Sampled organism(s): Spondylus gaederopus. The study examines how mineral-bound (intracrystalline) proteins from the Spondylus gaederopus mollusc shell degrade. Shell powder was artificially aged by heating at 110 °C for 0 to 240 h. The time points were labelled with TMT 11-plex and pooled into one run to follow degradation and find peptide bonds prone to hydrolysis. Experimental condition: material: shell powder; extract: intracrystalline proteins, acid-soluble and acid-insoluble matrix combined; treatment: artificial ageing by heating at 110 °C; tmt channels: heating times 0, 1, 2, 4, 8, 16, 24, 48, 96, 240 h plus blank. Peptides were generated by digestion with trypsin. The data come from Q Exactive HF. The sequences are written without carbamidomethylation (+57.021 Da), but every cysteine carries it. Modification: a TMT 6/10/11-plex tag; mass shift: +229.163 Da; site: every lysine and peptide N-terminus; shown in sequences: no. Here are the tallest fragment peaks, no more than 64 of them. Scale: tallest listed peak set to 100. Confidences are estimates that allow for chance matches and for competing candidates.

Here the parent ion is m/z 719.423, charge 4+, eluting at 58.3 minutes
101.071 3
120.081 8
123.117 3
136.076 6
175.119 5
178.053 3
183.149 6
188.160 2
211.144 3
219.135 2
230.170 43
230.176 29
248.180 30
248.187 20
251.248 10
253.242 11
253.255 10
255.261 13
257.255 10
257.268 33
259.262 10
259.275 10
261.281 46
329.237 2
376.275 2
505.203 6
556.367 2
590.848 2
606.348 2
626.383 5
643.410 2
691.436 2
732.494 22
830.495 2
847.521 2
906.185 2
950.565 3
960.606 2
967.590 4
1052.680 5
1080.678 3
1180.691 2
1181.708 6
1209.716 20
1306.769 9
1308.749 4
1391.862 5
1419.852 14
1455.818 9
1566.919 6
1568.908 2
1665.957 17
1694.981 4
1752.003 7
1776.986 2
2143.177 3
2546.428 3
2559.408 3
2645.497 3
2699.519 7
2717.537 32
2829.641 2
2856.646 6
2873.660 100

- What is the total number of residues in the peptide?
  Its length is 21 residues.

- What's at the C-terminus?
  Arginine, symbol R.

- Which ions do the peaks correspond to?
    175.119 y1
  732.494 y4
  847.521 y5
  960.606 y6
  1180.691 y8
  590.848 y8++
  1308.749 y9
  1455.818 y10
  1568.908 y11
  1665.957 y12
  2546.428 y20
  329.237 b1
  643.410 b4
  967.590 b7
  1080.678 b8
  1209.716 b9
  1306.769 b10
  1419.852 b11
  1566.919 b12
  1694.981 b13
  1752.003 b14
  2143.177 b17
  830.495 y5-NH3
  1776.986 y13-H2O
  626.383 b4-NH3
  950.565 b7-NH3
  1052.680 a8
  1391.862 a11
  101.071 Imm-Q
  120.081 Imm-F
  136.076 Imm-Y
  230.170 intact tag

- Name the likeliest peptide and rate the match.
  1. VGTRPINLEPIFQGYIDSLKR 0.99

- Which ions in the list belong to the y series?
  y1, y4, y5, y6, y8, y9, y10, y11, y12 and y20.